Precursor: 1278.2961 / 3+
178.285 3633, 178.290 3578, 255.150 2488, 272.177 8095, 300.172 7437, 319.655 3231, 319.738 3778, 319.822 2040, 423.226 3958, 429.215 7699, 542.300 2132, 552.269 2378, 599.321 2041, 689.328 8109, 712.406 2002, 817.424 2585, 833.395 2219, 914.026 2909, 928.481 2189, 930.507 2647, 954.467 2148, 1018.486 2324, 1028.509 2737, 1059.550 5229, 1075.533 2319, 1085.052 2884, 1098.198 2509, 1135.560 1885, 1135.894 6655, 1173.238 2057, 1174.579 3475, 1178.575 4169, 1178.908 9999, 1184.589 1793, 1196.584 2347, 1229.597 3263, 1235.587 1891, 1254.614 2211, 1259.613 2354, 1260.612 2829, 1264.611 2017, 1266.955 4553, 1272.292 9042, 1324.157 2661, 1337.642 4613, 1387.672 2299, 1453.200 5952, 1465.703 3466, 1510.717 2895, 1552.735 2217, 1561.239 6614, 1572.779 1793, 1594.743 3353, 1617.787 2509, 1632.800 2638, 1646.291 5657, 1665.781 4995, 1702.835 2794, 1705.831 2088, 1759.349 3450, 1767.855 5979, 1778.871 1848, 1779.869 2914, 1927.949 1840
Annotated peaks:
  272.177 a2
  300.172 b2
  423.226 y3
  429.215 b3
  542.300 b4
  552.269 y4
  599.321 b5
  689.328 y5
  712.406 b6
  817.424 y6
  833.395 y13^2+
  928.481 b8
  930.507 y7
  1018.486 y16^2+
  1059.550 y8
  1135.560 y28^3+
  1135.894 y28^3+ M+1
  1174.579 y9
  1178.575 y29^3+
  1178.908 y29^3+ M+1
  1184.589 b20^2+
  1272.292 parent-18^3+
  1324.157 y21^2+
  1337.642 y10
  1387.672 b23^2+
  1453.200 y23^2+
  1465.703 y11
  1510.717 y24^2+
  1552.735 y25-17^2+
  1561.239 y25^2+
  1572.779 b26^2+
  1594.743 y12
  1617.787 y26^2+
  1632.800 b27-17^2+
  1646.291 y27^2+
  1665.781 y13
  1702.835 y28^2+
  1705.831 b28^2+
  1778.871 y14
  1779.869 y14 M+1
Plausible peptides:
  WLELGLTDEEKQNQLEQLAEQYDELKHEFEK [99%]
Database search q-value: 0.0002
Precursor neutral mass: 3831.866 Da
Order taken from the database: W1-L2, K11-L15, E16-Q17, F29-K31

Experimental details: Organism of origin: Escherichia coli. The study examines how the 30S ribosomal subunit is recruited to mRNAs by ribosomal protein bS1 and RNA polymerase, combining cryo-EM, single-molecule fluorescence and whole-cell cross-linking mass spectrometry. These runs are peptide size-exclusion fractions of one cross-linked E. coli sample enriched by RNA polymerase (RpoB) pull-down, each injected once or twice. Conditions of this sample: fraction: peptide SEC fraction 8. Cleavage enzyme: trypsin. MS/MS on Orbitrap Fusion Lumos, fragmentation by HCD.